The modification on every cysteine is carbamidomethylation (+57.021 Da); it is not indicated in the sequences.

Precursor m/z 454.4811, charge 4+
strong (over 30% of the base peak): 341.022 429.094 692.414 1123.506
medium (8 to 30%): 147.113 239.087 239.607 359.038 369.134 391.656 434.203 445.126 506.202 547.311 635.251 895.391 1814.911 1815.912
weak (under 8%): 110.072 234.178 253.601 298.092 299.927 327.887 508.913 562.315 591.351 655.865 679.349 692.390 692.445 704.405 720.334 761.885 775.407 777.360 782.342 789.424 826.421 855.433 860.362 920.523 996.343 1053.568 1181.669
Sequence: HCAHEFILDLREFK
Posterior probability: 99%
Other candidates: none in contention
Modified residues: only the fixed ones | Formula: C82H123N23O22S | Precursor mass error: +1.1 ppm | Intensity explained: 48% | Bonds covered: 7 of 13 | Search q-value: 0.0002 | Observed mass: 1813.895 Da | Order not shown by the fragments: H1-C2, E5-F6, L8-D9, L10-F13
Fragment matches: 147.113 is y1 +K, 692.414 is y5, 920.523 is y7 +LD, 298.092 is b2 +HC, 369.134 is b3 +A, 506.202 is b4 +H, 253.601 is b4 2+, 391.656 is b6 2+ +EF, 895.391 is b7 +I, 1123.506 is b9 +LD, 789.424 is y6-H2O, 1814.911 is parent, 110.072 is immonium H, 1815.912 is parent isotope

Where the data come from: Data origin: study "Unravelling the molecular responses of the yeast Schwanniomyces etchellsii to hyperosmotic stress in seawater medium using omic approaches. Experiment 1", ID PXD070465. Schwanniomyces etchellsii was grown in freshwater-based (YPD) or seawater-based (SW-YPD) medium and sampled at different growth stages. Proteomes were compared to find molecular features behind its halotolerance. Digestion: trypsin. Instrument: TripleTOF 6600+.